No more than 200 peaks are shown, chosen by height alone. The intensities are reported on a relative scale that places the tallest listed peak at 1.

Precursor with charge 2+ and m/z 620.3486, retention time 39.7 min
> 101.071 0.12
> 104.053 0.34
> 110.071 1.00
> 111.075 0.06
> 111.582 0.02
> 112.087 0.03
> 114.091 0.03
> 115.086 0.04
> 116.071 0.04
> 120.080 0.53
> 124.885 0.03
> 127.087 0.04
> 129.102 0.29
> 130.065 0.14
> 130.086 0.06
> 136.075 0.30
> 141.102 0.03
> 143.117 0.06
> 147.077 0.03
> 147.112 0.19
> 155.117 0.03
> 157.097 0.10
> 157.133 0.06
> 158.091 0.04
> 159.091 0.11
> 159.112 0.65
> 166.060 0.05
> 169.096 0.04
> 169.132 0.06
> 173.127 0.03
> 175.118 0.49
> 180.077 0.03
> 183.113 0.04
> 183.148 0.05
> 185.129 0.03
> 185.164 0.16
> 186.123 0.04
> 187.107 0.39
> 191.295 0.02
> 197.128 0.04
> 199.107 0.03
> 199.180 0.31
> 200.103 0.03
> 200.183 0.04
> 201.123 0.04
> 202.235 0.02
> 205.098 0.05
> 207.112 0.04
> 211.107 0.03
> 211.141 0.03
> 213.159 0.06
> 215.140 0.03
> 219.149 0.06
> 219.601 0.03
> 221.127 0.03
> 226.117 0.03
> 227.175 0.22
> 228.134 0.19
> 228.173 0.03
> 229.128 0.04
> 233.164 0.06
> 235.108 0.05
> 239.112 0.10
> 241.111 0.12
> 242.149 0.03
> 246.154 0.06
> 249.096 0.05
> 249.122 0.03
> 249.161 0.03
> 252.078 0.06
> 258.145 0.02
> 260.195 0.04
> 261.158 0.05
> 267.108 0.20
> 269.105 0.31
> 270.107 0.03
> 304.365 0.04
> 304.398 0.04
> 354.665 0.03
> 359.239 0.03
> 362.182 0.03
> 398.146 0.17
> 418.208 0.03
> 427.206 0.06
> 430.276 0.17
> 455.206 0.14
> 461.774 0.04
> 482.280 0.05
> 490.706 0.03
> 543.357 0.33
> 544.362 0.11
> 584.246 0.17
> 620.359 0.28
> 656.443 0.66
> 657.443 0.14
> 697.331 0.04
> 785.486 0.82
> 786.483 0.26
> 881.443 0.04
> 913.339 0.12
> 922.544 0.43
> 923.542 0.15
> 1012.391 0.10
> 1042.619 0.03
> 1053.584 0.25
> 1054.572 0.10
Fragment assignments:
175.118 y1 +R
246.154 y2 +A
359.239 y3 +L
430.276 y4 +A
543.357 y5 +I
656.443 y6 +I
785.486 y7 +E
922.544 y8 +H
461.774 y8(2+)
1053.584 y9 +M
187.107 b2 +SV
455.206 b4 +MH
584.246 b5 +E
697.331 b6 +I
158.091 y1-NH3
229.128 y2-NH3
169.096 b2-H2O
159.112 a2
157.133 IA-CO internal
185.129 IA internal
199.180 II-CO internal
227.175 II internal
239.112 HE-CO internal
241.111 MH-CO internal
249.096 HE-H2O internal
267.108 HE internal
269.105 MH internal
398.146 MHE internal
104.053 imm. M
110.071 imm. H
112.087 imm. R-NH3
111.075 imm. H+i
200.183 II-CO internal+i
270.107 MH internal+i
544.362 y5+i
657.443 y6+i
786.483 y7+i
923.542 y8+i
Peptide call: SVMHEIIALAR
ID confidence: 0.99
Precursor error: +1.7 ppm | Cleavages seen: 9 of 10 | Protein: 2-dehydropantoate 2-reductase (PCOR1329_LOCUS125, A0ABN9P6B1) | Location: 260-270 | Neutral mass: 1238.683 Da

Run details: The sample comes from Prorocentrum donghaiense. The peptides come from proteins digested with trypsin. How were the spectra acquired? On Q Exactive HF, using HCD.